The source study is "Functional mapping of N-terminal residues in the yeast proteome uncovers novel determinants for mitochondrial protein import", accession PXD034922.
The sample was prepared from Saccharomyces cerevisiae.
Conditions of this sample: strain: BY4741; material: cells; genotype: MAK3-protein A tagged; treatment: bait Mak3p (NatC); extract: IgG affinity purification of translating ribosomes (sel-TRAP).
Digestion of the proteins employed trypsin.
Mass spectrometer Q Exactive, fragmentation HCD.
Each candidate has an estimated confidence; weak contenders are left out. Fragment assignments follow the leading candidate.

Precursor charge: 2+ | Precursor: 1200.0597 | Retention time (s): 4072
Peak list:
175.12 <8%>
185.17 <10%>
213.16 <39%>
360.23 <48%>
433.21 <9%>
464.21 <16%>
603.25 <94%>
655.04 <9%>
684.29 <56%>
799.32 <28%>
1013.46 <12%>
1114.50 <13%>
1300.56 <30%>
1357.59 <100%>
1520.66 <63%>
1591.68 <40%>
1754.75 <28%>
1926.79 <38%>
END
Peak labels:
175.12	y(1) +R
464.21	y(4) +SSD
684.29	y(6) +GY
799.32	y(7) +D
1013.46	y(9) +TI
1114.50	y(10) +T
1300.56	y(12) +GE
1357.59	y(13) +G
1520.66	y(14) +Y
1591.68	y(15) +A
1754.75	y(16) +Y
1926.79	y(18) +GD
213.16	b(2) +VI
360.23	b(3) +F
185.17	a(2)
433.21	int. FLGD
Candidate sequences:
#1 VIFLGDYAYGGETTIDGYSSDR	firm
Chemical formula: C107H155N25O38 | Precursor mass error: +3.5 ppm | Bond coverage: 14 of 21 | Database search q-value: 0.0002 | Protein match: 5'-3' exoribonuclease 1 (XRN1, P22147) | Stretches of unproven order: V1-I2, G5-D6, G11-E12, T14-I15, G17-Y18, S19-D21